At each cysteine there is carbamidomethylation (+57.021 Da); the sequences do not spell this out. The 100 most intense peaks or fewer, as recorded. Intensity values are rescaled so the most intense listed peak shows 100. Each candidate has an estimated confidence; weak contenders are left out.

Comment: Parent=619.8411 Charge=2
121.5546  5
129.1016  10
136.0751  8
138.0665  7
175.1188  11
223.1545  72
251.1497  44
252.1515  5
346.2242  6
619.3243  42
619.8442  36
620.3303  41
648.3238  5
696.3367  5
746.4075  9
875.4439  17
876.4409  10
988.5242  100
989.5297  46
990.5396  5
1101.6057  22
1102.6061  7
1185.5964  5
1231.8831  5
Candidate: HILEVETIER
How sure: near certain
Elemental formula: C54H91N15O18 | Precursor error: +0.8 ppm | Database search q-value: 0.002 | Protein: Uncharacterized protein C06E1.9 (C06E1.9, P34304) | Protein positions: 308-317 | Protein's organism: Caenorhabditis elegans | Observed mass: 1237.668 Da
Assignments:
y1: 175.1188
y6: 746.4075
y7: 875.4439
y8: 988.5242
y9: 1101.6057
b2: 251.1497
b3-H2O: 346.2242
a2: 223.1545
b2 13C: 252.1515
y7 13C: 876.4409
y8 13C: 989.5297
y8 13C2: 990.5396
y9 13C: 1102.6061

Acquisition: The origin of the sample is Caenorhabditis elegans. Conditions of this sample: material: embryos; treatment: heat stress (26 °C); extract: GFP-Trap immunoprecipitation. Digestion of the proteins employed trypsin. Instrument and fragmentation method: Orbitrap Exploris 480, HCD.